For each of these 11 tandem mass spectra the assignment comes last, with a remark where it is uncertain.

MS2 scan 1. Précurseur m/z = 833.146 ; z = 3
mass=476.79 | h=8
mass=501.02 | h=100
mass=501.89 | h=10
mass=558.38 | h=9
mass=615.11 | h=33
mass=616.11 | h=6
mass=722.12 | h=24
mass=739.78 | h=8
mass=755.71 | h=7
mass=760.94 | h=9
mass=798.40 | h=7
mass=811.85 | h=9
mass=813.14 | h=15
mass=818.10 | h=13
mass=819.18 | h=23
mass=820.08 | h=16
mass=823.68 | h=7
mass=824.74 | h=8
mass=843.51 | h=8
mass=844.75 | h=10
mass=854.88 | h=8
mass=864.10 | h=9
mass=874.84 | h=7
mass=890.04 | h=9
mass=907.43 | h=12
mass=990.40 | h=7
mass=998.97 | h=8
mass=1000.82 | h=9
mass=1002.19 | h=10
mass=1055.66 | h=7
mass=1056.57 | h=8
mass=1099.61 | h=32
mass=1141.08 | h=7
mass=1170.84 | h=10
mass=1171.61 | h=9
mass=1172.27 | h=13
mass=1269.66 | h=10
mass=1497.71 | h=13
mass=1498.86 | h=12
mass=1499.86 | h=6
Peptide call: [+229.1629]-APNISMPDVDLN[+0.9840]LK[+229.1629]GPK[+229.1629]
Match confidence: 70%
Measured neutral mass: 2496.416 Da
Marked peaks: 501.02 is y(5)²⁺; 615.11 is y(7)²⁺; 1099.61 is y(16)²⁺; 722.12 is y(9)²⁺; 819.18 is y(11)-H2O²⁺; 1497.71 is b(12); 1498.86 is b(12)+i; 1269.66 is b(10); 1000.82 is y(5); 558.38 is y(6)²⁺; 843.51 is b(6); 1055.66 is b(8)

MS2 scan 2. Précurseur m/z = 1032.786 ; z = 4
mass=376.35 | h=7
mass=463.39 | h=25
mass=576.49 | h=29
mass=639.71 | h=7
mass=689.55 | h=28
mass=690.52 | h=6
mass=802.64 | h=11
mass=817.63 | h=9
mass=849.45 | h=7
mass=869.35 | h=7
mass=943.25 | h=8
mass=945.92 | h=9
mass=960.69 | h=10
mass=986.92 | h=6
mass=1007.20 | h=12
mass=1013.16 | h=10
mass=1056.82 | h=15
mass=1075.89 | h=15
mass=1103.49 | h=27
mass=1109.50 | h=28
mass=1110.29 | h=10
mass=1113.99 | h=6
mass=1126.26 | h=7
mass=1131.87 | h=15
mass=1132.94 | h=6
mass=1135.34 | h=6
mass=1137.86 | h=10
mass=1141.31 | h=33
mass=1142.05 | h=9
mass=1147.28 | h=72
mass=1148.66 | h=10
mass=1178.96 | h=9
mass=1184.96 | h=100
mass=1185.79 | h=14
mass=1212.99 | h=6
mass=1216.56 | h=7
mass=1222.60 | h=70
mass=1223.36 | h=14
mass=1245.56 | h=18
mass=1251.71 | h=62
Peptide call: [+229.1629]-K[+229.1629]EAESC[+57.0215]DC[+57.0215]LQGFQLTHSLGGGTGSGMGTLLISK[+229.1629] isolated at M+1
Match confidence: 80%
Measured neutral mass: 4127.115 Da (M+1 peak)
Marked peaks: 1184.96 is b(30)³⁺; 1147.28 is b(29)³⁺; 1222.60 is b(31)³⁺; 1251.71 is b(32)³⁺; 576.49 is y(3); 689.55 is y(4); 1109.50 is b(28)³⁺; 463.39 is y(2); 1075.89 is b(27)³⁺; 1056.82 is b(26)³⁺; 802.64 is y(5); 960.69 is y(7); 1013.16 is b(25)³⁺; 1148.66 is y(9); 945.92 is b(22)³⁺; 817.63 is b(17)³⁺; 376.35 is y(1); 690.52 is y(4)+i

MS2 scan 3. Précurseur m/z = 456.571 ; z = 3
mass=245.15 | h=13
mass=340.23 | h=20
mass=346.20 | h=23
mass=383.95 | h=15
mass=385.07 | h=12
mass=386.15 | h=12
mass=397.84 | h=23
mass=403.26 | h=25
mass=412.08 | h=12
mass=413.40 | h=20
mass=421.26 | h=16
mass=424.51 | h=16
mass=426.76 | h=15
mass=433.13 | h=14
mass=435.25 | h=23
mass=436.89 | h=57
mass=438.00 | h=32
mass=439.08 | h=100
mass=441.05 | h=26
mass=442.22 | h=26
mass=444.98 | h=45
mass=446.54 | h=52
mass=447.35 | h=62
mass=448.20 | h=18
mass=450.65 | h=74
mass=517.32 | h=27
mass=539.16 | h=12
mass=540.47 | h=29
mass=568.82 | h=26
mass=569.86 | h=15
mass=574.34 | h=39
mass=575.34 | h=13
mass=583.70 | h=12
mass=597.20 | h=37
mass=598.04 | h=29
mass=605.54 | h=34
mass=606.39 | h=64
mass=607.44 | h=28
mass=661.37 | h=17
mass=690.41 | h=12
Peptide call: [+229.1629]-RFSSSGGGGGGGR
Match confidence: 99%
Chemical formula: C52[13C]4H91N20[15N]O19; Monoisotopic mass: 1366.6905 Da; Intensity explained: 31%; Backbone bonds with an ion: 8 of 12; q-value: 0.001; Organism: Homo sapiens; Measured neutral mass: 1366.691 Da; Termini: one end was not made by the enzyme; Residues the ladder does not order: R1-S4
Marked peaks: 450.65 is p-H2O³⁺; 574.34 is y(8); 597.20 is b(12)²⁺; 540.47 is b(10)²⁺; 517.32 is y(7); 568.82 is b(11)²⁺; 403.26 is y(5); 346.20 is y(4); 397.84 is b(5)²⁺; 661.37 is y(9); 575.34 is y(8)+i; 386.15 is b(1) or y(5)-NH3; 690.41 is b(4)-NH3

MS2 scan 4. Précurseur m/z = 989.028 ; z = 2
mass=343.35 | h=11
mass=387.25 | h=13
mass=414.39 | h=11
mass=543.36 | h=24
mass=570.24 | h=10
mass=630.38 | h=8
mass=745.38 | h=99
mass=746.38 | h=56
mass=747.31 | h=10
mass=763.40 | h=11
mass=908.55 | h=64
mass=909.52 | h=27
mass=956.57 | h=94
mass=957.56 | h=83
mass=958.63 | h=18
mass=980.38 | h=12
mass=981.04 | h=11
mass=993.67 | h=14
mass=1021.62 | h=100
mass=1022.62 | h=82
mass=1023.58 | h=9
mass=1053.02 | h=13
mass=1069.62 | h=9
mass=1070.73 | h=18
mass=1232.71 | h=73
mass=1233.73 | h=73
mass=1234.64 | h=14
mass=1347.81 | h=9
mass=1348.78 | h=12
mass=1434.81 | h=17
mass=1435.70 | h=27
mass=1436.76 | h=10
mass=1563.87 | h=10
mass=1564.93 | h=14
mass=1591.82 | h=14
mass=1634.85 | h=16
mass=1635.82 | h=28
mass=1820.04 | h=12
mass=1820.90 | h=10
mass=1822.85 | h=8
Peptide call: [+229.1629]-IAQ[+0.9840]SDYIPTQQDVLR
Match confidence: 98%
Chemical formula: C84[13C]4H142N21[15N]O29; Monoisotopic mass: 1976.0418 Da; Intensity explained: 64%; Backbone bonds with an ion: 7 of 14; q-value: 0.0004; Organism: Homo sapiens; Measured neutral mass: 1976.041 Da; Residues the ladder does not order: S4-D5, P8-D12, V13-R15
Marked peaks: 1021.62 is b(7); 745.38 is b(5); 956.57 is y(8); 1022.62 is b(7)+i; 1232.71 is y(10); 908.55 is b(6); 746.38 is b(5)+i; 909.52 is b(6)+i; 543.36 is b(3); 1434.81 is y(12); 1634.85 is y(14); 387.25 is y(3); 980.38 is p-H2O²⁺; 414.39 is b(2); 343.35 is b(1); 1563.87 is y(13); 1069.62 is y(9); 1347.81 is y(11) or b(10); 630.38 is y(5) or b(4)

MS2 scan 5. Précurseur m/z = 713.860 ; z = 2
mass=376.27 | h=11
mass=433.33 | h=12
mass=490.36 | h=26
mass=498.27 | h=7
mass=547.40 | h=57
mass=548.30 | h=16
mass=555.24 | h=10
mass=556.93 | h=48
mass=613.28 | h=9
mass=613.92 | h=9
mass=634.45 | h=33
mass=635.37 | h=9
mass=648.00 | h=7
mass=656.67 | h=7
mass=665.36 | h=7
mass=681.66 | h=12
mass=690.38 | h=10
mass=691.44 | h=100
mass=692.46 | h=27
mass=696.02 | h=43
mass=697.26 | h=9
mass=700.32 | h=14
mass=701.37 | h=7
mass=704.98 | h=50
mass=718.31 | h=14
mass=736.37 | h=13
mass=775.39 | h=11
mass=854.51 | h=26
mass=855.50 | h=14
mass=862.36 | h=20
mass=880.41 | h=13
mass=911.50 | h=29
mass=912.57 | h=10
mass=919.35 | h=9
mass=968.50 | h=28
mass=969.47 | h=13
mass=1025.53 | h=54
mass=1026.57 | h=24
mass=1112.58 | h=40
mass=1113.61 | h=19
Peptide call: GGSISGGGYGSGGGK[+229.1629]
Match confidence: 99%
Chemical formula: C56[13C]4H96N17[15N]O22; Monoisotopic mass: 1425.7051 Da; Intensity explained: 87%; Backbone bonds with an ion: 13 of 14; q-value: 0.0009; Organism: Homo sapiens; Measured neutral mass: 1425.705 Da; Residues the ladder does not order: none
Marked peaks: 691.44 is y(6); 547.40 is y(4); 1025.53 is y(10); 704.98 is p-H2O²⁺; 556.93 is y(11)²⁺; 1112.58 is y(11); 634.45 is y(5); 911.50 is y(8); 968.50 is y(9); 692.46 is y(6)+i; 854.51 is y(7); 490.36 is y(3); 1026.57 is y(10)+i; 862.36 is b(11)-H2O; 1113.61 is y(11)+i; 548.30 is y(4)+i; 718.31 is b(9)-H2O; 855.50 is y(7)+i; 880.41 is b(11); 969.47 is y(9)+i; 736.37 is b(9); 433.33 is y(2); 775.39 is b(10)-H2O; 376.27 is y(1); 912.57 is y(8)+i; 555.24 is b(8)-H2O; 919.35 is b(12)-H2O; 613.28 is y(12)²⁺; 635.37 is y(5)+i; 498.27 is b(7)-H2O; 648.00 is y(13)-H2O²⁺; 656.67 is y(13)²⁺

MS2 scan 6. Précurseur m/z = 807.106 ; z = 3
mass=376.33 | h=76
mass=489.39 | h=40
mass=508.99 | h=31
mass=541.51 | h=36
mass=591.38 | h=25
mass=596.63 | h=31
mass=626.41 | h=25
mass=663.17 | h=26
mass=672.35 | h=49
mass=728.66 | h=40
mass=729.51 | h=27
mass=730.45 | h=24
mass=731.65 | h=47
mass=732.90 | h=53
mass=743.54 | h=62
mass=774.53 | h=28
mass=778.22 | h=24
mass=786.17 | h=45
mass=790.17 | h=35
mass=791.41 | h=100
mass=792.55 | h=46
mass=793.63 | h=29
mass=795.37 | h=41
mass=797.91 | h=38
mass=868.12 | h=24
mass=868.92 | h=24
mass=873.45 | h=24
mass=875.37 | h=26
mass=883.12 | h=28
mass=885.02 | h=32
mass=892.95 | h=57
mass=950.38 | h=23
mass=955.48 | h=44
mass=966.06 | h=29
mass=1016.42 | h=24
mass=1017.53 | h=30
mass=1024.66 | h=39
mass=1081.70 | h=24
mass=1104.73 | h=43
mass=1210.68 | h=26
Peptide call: [+229.1629]-VDIN[+0.9840]APDVGVQGPDWHLK[+229.1629]
Match confidence: 95%
Chemical formula: C104[13C]8H173N25[15N]2O32; Monoisotopic mass: 2418.2949 Da; Intensity explained: 34%; Backbone bonds with an ion: 9 of 17; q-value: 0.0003; Organism: Homo sapiens; Measured neutral mass: 2418.296 Da; Residues the ladder does not order: V1-N4, P6-D7, V8-V10, P13-W15
Marked peaks: 376.33 is y(1); 743.54 is b(5); 732.90 is y(11)²⁺; 672.35 is b(4); 955.48 is b(7); 489.39 is y(2); 1024.66 is y(6); 541.51 is y(7)²⁺; 966.06 is b(16)²⁺; 1210.68 is b(10); 626.41 is y(3); 1081.70 is y(7)

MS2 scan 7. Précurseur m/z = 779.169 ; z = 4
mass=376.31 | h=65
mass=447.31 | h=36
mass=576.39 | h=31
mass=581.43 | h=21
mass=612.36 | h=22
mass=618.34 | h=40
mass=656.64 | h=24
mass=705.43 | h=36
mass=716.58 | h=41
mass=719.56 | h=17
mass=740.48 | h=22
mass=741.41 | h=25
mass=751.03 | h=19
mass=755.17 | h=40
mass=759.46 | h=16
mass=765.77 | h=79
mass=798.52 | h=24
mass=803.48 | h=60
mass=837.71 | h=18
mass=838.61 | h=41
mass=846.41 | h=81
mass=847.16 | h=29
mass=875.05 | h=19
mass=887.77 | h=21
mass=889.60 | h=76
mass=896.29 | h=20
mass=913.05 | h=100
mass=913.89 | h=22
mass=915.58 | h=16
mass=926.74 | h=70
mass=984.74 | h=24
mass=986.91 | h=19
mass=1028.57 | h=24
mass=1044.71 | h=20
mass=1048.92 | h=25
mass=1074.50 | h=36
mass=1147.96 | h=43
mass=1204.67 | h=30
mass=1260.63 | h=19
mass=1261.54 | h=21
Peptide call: [+229.1629]-EGPVQFEEDPFGLDK[+229.1629]FLEEAK[+229.1629] isolated at M+2
Match confidence: 98%
Chemical formula: C135[13C]12H222N27[15N]3O43; Monoisotopic mass: 3110.6421 Da; Intensity explained: 35%; Backbone bonds with an ion: 12 of 20; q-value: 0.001; Organism: Homo sapiens; Measured neutral mass: 3112.647 Da (M+2 peak); Residues the ladder does not order: E1-V4, F6-E7, P10-L13, D14-K15
Marked peaks: 926.74 is y(12)²⁺; 376.31 is y(1); 1147.96 is b(16)²⁺; 618.34 is y(12)³⁺; 447.31 is y(2); 705.43 is y(4); 1074.50 is b(15)²⁺; 576.39 is y(3); 1048.92 is y(14)²⁺; 656.64 is y(13)³⁺; 740.48 is b(5); 612.36 is b(4); 1260.63 is b(9); 719.56 is y(8)²⁺

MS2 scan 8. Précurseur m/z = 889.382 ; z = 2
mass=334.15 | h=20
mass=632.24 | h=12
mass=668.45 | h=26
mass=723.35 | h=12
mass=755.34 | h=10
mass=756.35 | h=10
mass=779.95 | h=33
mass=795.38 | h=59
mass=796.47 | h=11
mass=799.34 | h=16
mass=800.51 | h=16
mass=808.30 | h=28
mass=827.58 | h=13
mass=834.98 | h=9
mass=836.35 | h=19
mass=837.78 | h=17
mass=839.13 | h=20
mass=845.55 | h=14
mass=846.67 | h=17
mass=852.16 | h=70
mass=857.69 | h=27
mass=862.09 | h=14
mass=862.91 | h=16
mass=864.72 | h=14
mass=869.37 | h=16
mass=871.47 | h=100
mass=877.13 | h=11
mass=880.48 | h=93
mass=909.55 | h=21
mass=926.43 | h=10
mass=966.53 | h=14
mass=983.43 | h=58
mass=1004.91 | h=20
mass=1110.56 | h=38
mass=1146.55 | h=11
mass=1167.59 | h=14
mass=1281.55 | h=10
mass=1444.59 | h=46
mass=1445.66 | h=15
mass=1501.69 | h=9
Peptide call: [+229.1629]-GGSGGSYGGGGSGGGYGGGSG
Match confidence: 99%
Chemical formula: C68[13C]4H105N22[15N]O30; Monoisotopic mass: 1776.7502 Da; Intensity explained: 50%; Backbone bonds with an ion: 11 of 20; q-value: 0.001; Organism: Homo sapiens; Measured neutral mass: 1776.749 Da; Termini: one end was not made by the enzyme; Residues the ladder does not order: G1-S6, G18-G21
Marked peaks: 880.48 is p-H2O²⁺; 795.38 is b(7); 983.43 is y(14); 1444.59 is b(16); 1110.56 is b(12); 668.45 is y(9); 909.55 is b(9); 334.15 is y(5); 869.37 is y(12); 1445.66 is b(16)+i; 1167.59 is b(13); 966.53 is b(10); 632.24 is b(6); 1146.55 is y(15); 796.47 is b(7)+i; 926.43 is y(13); 1281.55 is b(15); 755.34 is y(10); 1501.69 is b(17)

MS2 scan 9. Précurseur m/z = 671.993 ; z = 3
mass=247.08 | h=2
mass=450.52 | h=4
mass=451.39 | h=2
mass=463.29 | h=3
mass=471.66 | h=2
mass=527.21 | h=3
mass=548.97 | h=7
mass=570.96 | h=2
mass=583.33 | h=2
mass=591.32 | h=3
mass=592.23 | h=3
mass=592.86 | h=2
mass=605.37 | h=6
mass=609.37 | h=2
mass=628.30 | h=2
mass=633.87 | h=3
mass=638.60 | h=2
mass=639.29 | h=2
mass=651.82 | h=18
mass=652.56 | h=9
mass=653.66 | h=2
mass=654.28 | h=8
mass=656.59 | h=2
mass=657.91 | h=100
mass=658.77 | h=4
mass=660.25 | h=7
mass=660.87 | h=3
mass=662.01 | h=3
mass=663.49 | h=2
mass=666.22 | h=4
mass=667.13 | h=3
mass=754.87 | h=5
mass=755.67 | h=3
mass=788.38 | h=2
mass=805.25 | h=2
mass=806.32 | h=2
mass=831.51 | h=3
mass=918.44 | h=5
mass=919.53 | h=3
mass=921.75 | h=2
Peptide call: [+229.1629]-QGSGSGQSPGHGQ[+0.9840]RGSGSR
Match confidence: 75%
Could also be: [+229.1629]-QGSGSGQSPGHGQR[+0.9840]GSGSR (10%)
The peaks do not settle the modification site.
Organism: Homo sapiens; Measured neutral mass: 2012.957 Da
Marked peaks (best match): 548.97 is y(11)²⁺; 605.37 is b(11)²⁺; 918.44 is b(8); 666.22 is p-H2O³⁺; 831.51 is b(7); 592.23 is y(12)²⁺; 633.87 is b(12)²⁺; 463.29 is y(5); 919.53 is b(8)+i; 788.38 is y(8)-NH3

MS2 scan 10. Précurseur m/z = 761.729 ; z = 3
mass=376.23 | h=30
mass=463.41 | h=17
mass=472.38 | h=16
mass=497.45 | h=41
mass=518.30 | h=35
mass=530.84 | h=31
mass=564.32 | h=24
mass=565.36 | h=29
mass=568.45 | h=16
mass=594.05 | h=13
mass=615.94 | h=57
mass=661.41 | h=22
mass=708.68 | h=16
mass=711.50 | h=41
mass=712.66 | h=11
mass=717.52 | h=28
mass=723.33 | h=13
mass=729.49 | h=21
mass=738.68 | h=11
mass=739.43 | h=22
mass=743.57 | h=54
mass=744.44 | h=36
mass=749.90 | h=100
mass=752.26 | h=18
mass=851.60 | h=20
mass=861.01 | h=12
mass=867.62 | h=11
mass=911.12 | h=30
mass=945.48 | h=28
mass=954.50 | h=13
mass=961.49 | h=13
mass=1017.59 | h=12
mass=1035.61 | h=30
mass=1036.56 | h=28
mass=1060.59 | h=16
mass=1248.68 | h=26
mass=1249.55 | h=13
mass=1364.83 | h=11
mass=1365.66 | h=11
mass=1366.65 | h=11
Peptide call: [+229.1629]-QN[+0.9840]QTTSAVSTPASSETSK[+229.1629]
Match confidence: 30%
Could also be: [+229.1629]-QNQ[+0.9840]TTSAVSTPASSETSK[+229.1629] (30%); [+229.1629]-Q[+0.9840]NQTTSAVSTPASSETSK[+229.1629] (25%)
The peaks do not settle the modification site.
Organism: Homo sapiens; Measured neutral mass: 2282.165 Da
Marked peaks (best match): 615.94 is b(10)-H2O²⁺; 743.57 is b(13)-H2O²⁺; 518.30 is y(8)²⁺; 530.84 is b(8)²⁺; 911.12 is b(16)²⁺; 376.23 is y(1); 1035.61 is y(8); 565.36 is b(9)-H2O²⁺; 945.48 is b(17)-H2O²⁺; 1248.68 is b(10); 564.32 is y(3); 851.60 is b(15)-H2O²⁺; 752.26 is b(13)²⁺; 463.41 is y(2); 1060.59 is b(8); 961.49 is b(7); 1249.55 is b(10)+i; 954.50 is b(17)²⁺ or y(17)-H2O²⁺; 1017.59 is y(8)-H2O; 867.62 is y(6)

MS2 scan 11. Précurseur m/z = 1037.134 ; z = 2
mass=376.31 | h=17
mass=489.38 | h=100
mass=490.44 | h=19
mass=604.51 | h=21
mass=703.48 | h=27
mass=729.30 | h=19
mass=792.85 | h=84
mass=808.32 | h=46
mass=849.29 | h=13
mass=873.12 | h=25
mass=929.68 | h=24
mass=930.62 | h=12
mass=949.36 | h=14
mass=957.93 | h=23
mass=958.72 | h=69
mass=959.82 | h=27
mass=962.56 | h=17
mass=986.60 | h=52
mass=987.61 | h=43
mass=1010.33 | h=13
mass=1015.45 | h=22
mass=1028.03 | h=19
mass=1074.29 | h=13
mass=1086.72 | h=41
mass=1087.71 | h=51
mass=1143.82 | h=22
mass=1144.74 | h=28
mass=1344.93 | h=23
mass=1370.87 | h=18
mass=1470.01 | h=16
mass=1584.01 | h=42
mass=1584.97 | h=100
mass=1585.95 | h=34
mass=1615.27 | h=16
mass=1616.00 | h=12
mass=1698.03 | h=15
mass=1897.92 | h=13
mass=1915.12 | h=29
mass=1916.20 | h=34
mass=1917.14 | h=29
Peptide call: [+229.1629]-VEGTLK[+229.1629]GPEVDLK[+229.1629] isolated at M+1
Match confidence: 99%
Chemical formula: C85[13C]12H165N18[15N]3O27; Monoisotopic mass: 2071.2497 Da; Intensity explained: 45%; Backbone bonds with an ion: 7 of 12; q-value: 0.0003; Organism: Homo sapiens; Measured neutral mass: 2072.253 Da (M+1 peak); Residues the ladder does not order: V1-E2, G3-K6, P8-E9
Marked peaks: 489.38 is y(2); 792.85 is b(11)²⁺; 986.60 is y(7); 808.32 is y(11)²⁺; 1584.01 is b(11); 1086.72 is b(6); 703.48 is y(4); 929.68 is y(6); 1143.82 is b(7); 604.51 is y(3); 729.30 is b(5) or y(9)²⁺; 490.44 is y(2)+i; 376.31 is y(1); 1615.27 is y(11); 849.29 is b(12)²⁺; 930.62 is y(6)+i

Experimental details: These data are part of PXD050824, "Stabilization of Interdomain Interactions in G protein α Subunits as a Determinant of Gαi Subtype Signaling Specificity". organism=Homo sapiens. Proteins were digested with trypsin. Instrument: Orbitrap Fusion (fragmentation by CID). Fragments were measured at unit resolution, so match them within 0.5 m/z.